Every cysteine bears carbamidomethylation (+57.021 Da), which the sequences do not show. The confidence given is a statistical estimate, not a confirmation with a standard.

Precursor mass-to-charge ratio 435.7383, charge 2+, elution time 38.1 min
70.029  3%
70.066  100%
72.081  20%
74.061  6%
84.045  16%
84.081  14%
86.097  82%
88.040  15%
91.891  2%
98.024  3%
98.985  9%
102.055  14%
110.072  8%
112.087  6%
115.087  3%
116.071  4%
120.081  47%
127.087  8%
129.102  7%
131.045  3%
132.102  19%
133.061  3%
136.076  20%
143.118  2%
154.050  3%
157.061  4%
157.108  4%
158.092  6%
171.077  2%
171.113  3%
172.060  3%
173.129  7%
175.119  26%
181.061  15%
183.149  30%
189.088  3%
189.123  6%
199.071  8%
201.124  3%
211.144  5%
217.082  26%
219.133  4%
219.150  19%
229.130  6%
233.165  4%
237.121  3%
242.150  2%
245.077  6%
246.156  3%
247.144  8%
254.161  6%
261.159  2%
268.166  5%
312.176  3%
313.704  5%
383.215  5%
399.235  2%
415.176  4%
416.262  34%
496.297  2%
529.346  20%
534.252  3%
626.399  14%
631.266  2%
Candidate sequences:
- EDPIQLR (prob. 0.90)
Molecular formula: C37H63N11O13 | Monoisotopic mass: 869.4607 Da | Error: +1.6 ppm | Intensity explained: 57% | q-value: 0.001 | Species: Vicugna pacos | Observed mass: 869.462 Da
Explained peaks: 175.12: y1 | 416.26: y3 | 529.35: y4 | 626.40: y5 | 313.70: y5^2 | 245.08: b2 | 157.11: y1-18 | 158.09: y1-17 | 399.24: y3-17 | 102.06: a1 | 217.08: a2 | 183.15: internal PI-28 | 211.14: internal PI | 242.15: internal IQ | 70.07: imm P | 84.05: imm E-18 | 86.10: imm L/I | 88.04: imm D | 112.09: imm R-17

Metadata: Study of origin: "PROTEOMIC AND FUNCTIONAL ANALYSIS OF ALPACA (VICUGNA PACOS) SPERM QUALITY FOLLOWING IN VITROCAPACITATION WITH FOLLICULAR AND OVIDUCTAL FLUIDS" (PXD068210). The sample is from Vicugna pacos. Sample conditions: material: follicular fluid; time: preovulatory (7-9 mm follicles). Proteins were digested with trypsin. Precursors were fragmented using HCD; instrument: Q Exactive.